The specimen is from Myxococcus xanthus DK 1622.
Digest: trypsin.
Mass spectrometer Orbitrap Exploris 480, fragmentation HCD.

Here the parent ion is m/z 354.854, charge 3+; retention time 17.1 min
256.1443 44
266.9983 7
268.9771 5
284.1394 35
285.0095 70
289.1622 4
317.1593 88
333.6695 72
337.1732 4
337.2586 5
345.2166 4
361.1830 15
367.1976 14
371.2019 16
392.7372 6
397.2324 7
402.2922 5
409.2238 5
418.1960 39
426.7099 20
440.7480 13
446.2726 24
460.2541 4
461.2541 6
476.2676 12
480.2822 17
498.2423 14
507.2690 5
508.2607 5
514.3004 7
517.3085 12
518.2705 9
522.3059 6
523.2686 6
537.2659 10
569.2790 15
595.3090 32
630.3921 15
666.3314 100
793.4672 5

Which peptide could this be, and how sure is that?
1. IPWPAHEGR, very high

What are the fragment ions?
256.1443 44 ?
266.9983 7 ?
268.9771 5 ?
284.1394 35 ?
285.0095 70 ?
289.1622 4 ?
317.1593 88 y8³⁺
333.6695 72 y6²⁺
337.1732 4 ?
337.2586 5 ?
345.2166 4 ?
361.1830 15 y3
367.1976 14 ?
371.2019 16 ?
392.7372 6 ?
397.2324 7 ?
402.2922 5 ?
409.2238 5 ?
418.1960 39 y7-NH3²⁺
426.7099 20 y7²⁺
440.7480 13 ?
446.2726 24 ?
460.2541 4 ?
461.2541 6 ?
476.2676 12 b4-H2O
480.2822 17 ?
498.2423 14 y4
507.2690 5 ?
508.2607 5 ?
514.3004 7 ?
517.3085 12 ?
518.2705 9 ?
522.3059 6 ?
523.2686 6 ?
537.2659 10 ?
569.2790 15 y5
595.3090 32 ?
630.3921 15 ?
666.3314 100 y6
793.4672 5 ?